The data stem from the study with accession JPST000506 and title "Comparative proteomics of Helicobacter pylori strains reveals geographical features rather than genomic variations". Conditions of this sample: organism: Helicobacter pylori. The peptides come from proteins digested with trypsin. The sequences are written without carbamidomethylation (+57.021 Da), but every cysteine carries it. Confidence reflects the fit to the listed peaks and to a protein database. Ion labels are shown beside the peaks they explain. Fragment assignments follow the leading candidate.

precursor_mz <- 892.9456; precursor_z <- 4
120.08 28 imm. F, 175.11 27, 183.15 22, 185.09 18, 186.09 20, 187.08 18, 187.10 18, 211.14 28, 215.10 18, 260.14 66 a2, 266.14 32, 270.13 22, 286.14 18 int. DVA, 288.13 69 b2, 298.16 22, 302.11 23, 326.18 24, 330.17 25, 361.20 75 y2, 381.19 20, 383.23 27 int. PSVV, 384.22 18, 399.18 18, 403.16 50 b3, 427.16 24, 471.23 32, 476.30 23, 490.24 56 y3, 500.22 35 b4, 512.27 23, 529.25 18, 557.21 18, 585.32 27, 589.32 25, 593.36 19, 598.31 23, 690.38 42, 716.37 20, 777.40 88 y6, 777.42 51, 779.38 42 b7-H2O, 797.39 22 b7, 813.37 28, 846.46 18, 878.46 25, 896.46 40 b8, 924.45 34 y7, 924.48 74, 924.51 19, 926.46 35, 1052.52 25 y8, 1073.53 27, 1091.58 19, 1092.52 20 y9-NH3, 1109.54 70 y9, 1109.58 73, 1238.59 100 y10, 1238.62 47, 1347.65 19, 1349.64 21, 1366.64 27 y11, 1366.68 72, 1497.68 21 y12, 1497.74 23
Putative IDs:
#1 TWDPLPSVVSAGFTTIDVANMQEGQFSTVEWR (prob. 90%)
Modified residues: none
Chemical formula: C160H238N40O51S
Share of listed intensity explained: 43%
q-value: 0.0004
Precursor neutral mass: 3567.753 Da